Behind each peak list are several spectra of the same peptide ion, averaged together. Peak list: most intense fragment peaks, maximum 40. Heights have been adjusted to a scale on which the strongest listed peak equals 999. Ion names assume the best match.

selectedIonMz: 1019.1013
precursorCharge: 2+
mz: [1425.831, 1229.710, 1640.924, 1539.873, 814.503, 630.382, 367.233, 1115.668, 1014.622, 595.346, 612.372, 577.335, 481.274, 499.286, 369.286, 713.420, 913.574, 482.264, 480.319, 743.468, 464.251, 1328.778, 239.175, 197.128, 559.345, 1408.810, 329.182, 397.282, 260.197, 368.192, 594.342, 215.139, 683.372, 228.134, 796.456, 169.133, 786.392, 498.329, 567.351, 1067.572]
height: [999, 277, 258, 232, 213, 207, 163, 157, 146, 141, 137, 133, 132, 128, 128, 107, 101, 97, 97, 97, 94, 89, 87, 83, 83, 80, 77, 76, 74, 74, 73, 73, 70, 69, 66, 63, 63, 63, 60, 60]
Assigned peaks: 260.197 y2 +LK, 559.345 y5 +AEV, 630.382 y6 +A, 743.468 y7 +I, 814.503 y8 +A, 913.574 y9 +V, 1014.622 y10 +T, 1115.668 y11 +T, 1229.710 y12 +N, 1328.778 y13 +V, 1425.831 y14 +P, 713.420 y14^2+, 1539.873 y15 +N, 1640.924 y16 +T, 397.282 b4, 498.329 b5 +T, 612.372 b6 +N, 1408.810 y14-NH3, 480.319 b5-H2O, 595.346 b6-NH3, 369.286 a4, 169.133 int PV-CO, 197.128 int PV, 215.139 int IT, 329.182 int ITN
Call: IGIITNPVNTTVAIAAEVLK, 0.99
Mods: none
Theoretical neutral mass: 2036.1881 Da
Backbone bonds with an ion: 13 of 19
Species: Escherichia coli

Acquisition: The sample is from Escherichia coli. Precursor fragmentation: HCD.